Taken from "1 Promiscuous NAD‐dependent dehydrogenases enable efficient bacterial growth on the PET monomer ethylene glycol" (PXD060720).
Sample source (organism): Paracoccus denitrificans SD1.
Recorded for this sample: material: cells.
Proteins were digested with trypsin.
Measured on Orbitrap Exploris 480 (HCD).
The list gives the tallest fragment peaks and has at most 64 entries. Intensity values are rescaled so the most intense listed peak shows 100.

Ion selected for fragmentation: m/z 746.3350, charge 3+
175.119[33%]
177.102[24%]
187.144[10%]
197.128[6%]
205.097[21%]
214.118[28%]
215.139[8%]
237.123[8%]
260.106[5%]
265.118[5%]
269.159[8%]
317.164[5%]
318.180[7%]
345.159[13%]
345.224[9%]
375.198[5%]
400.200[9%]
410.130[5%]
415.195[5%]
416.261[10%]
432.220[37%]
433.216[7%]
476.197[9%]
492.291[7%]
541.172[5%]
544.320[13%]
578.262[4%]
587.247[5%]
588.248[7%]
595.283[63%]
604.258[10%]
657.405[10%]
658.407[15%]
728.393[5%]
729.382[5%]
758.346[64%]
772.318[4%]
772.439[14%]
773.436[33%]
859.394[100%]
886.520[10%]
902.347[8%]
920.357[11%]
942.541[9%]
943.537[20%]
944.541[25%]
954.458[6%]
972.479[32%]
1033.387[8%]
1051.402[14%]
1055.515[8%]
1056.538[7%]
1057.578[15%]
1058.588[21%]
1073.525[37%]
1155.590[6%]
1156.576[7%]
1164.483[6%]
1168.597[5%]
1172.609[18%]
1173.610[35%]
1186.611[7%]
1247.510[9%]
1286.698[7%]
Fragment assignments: 175.119: y1 +R, 375.198: y3 +AE, 432.220: y4 +G, 595.283: y5 +Y, 758.346: y6 +Y, 859.394: y7 +T, 972.479: y8 +L, 1073.525: y9 +T, 1186.611: y10 +L, 214.118: b3 +AAA, 345.159: b4 +M, 476.197: b5 +M, 604.258: b6 +Q, 920.357: b10, 1051.402: b11 +M, 1164.483: b12 +L, 415.195: y4-NH3, 578.262: y5-NH3, 954.458: y8-H2O, 1055.515: y9-H2O, 1168.597: y10-H2O, 902.347: b10-H2O, 1033.387: b11-H2O, 1247.510: b13-H2O, 317.164: a4, 187.144: internal-LT-CO, 197.128: internal-LT-H2O, 215.139: internal-LT, 237.123: internal-TY-CO, 260.106: internal-MQ, 265.118: internal-TY
Candidate: AAAMMQN[Deamidated]GGSMLTLTYYGAER
Match probability: 85%
Modifications: deamidation on N7; Theoretical neutral mass: 2235.9963 Da; Backbone bonds with an ion: 14 of 20; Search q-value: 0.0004; From protein: Enoyl-[acyl-carrier-protein] reductase [NADH] (Pden_0857, A1B0C5); Organism: Paracoccus denitrificans; Precursor neutral mass: 2235.983 Da; Residues the ladder does not order: N7-S10, A19-E20